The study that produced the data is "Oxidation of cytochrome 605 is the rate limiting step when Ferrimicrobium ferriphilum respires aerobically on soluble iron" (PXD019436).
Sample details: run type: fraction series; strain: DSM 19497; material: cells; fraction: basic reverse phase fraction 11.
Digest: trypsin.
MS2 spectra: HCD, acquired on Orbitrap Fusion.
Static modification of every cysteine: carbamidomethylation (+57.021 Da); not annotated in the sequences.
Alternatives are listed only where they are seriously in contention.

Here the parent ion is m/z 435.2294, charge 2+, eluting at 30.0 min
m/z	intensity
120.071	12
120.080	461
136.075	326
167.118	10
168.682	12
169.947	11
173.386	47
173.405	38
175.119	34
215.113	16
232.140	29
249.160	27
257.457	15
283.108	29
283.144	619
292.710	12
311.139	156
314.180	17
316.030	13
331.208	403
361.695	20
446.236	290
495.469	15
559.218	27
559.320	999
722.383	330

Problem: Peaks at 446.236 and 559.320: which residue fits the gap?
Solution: The peaks are 113.084 apart, matching leucine or isoleucine (L/I) with residue mass 113.084.

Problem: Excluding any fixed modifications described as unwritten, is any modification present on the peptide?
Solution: No, there is none to report.

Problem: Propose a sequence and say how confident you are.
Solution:
1. FYLDVGR [99%]

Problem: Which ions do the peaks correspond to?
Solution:
immonium F 120.080
immonium Y 136.075
y1 175.119
y2-NH3 215.113
y2 232.140
a2 283.144
b2 311.139
y3-NH3 314.180
y3 331.208
y6²⁺ 361.695
y4 446.236
y5 559.320
y6 722.383

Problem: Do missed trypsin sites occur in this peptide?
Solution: None present.